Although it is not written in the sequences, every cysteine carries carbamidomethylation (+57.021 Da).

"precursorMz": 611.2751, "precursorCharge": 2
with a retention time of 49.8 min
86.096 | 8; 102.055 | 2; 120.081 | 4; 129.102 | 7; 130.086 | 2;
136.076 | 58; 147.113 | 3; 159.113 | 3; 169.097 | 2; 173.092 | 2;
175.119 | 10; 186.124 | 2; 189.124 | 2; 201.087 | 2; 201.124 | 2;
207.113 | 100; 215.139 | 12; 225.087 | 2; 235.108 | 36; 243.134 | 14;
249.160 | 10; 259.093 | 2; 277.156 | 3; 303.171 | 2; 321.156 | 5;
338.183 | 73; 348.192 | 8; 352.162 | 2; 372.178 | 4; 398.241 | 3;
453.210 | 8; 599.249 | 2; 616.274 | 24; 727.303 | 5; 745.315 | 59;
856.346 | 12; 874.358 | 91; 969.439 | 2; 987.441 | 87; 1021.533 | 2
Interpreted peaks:
207.113	a2
874.358	y6
987.441	y7
338.183	y2
745.315	y5
136.076	immonium Y
235.108	b2
616.274	y4
243.134	int(LE)
856.346	y6-H2O
215.139	int(LE-CO)
249.160	int(YL-CO)
175.119	y1
348.192	b3
453.210	y3
86.096	immonium L/I
727.303	y5-H2O
321.156	y2-NH3
372.178	int(LEE)
277.156	int(YL)
259.093	int(EE)
969.439	y7-H2O
102.055	immonium E
599.249	y4-NH3
First choice: AYLEEYDYR, 99%
Modifications: none | Theoretical neutral mass: 1220.5350 Da | Mass error: +0.6 ppm | Backbone bonds with an ion: 7 of 8 | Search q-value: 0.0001 | Order not fixed by the main ion series: A1-Y2

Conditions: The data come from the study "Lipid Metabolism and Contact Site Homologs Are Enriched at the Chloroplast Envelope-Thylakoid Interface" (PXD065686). Species: Lathyrus oleraceus. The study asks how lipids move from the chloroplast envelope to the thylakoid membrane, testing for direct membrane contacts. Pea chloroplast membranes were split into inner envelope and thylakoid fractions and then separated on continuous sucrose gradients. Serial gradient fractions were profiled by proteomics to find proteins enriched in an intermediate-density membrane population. Experimental condition: material: chloroplast membrane fraction; extract: sucrose gradient membrane fraction, in-gel tryptic digest. enzyme=trypsin. The data come from Orbitrap Eclipse.